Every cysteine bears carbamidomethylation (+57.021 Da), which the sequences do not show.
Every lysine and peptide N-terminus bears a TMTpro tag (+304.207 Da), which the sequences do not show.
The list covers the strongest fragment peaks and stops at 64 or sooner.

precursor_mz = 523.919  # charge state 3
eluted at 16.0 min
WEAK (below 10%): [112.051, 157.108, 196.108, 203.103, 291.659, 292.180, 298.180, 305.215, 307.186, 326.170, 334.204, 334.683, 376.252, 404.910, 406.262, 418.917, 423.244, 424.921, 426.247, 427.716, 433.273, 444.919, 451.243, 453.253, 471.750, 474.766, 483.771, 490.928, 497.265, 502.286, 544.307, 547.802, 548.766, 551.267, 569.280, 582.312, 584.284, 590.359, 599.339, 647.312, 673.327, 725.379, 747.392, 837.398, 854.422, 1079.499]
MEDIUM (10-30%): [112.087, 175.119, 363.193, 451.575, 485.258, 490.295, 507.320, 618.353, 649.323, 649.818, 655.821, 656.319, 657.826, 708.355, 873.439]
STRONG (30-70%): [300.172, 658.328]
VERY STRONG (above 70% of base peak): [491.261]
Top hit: AGGQEGS[Phospho]PGGGRR, probability 0.99
Elemental formula: C53[13C]7H102N21[15N]2O24P
Calculated monoisotopic mass: 1568.7381 Da
Matched intensity: 53%
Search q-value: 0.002
Source protein: RNA polymerase-associated protein RTF1 homolog (RTF1, Q92541)
Location: 22-34
Species: Homo sapiens
Specificity: one end was not made by the enzyme
Order not shown by the fragments: G6-S7, G9-R12
Matched peaks:
mz,ion
175.119,y1
502.286,y5
599.339,y6
300.172,y6 2+
376.252,b1
433.273,b2
490.295,b3
618.353,b4
747.392,b5
157.108,y1-H2O
485.258,y5-NH3
582.312,y6-NH3
291.659,y6-NH3 2+
334.683,y7-H3PO4 2+
725.379,y8-H3PO4
363.193,y8-H3PO4 2+
854.422,y9-H3PO4
427.716,y9-H3PO4 2+
548.766,y12-H3PO4 2+
873.439,b7-H3PO4
590.359,a4
491.261,precursor-H3PO4 3+
112.087,imm R-NH3
305.215,tag ion

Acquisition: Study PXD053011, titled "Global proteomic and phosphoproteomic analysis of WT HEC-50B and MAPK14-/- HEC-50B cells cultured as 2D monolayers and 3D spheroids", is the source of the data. Organism: Homo sapiens. Experimental condition: strain: HEC-50B; material: cells; time: 12 days culture; extract: phosphopeptides (Fe-NTA enrichment); mixed conditions: wild type and MAPK14 knockout, 2D monolayer and 3D spheroid; fraction: 4. Enzyme used for proteolysis: trypsin. How were the spectra acquired? On Orbitrap Exploris 480, using HCD.